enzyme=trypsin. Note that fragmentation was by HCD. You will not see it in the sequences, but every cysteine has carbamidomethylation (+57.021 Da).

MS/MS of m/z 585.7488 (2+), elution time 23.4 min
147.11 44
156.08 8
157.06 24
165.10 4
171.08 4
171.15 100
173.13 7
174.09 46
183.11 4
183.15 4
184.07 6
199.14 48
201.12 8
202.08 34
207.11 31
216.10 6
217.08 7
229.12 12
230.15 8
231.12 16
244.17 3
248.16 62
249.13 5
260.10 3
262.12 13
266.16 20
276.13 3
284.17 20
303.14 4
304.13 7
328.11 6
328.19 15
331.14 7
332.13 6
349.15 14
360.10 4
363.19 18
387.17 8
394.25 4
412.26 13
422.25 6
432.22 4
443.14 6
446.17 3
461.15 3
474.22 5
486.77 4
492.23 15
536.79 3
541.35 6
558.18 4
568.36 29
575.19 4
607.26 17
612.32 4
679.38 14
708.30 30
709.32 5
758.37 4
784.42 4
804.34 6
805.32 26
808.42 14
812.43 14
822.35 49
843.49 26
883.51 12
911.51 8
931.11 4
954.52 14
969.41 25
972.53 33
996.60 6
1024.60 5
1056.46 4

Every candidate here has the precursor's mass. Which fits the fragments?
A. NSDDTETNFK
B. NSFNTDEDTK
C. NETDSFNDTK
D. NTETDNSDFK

Pick B, NSFNTDEDTK.

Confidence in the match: confident
Peak labels: y(2) 248.16, y(7) 822.35, a(2) 174.09, y(1) 147.11, b(2) 202.08, y(6) 708.30, y(7)-NH3 805.32, y(8) 969.41, y(3) 363.19, y(5) 607.26, y(4) 492.23, b(3) 349.15, int. FN 262.12, y(2)-H2O 230.15, b(3)-H2O 331.14, int. TD 217.08, y(5)²⁺ 304.13, int. NT 216.10, b(2)-H2O 184.07, y(7)-H2O 804.34, b(3)-NH3 332.13, y(4)-H2O 474.22, int. DED 360.10, y(9) 1056.46, int. TDED 461.15, b(4)-NH3 446.17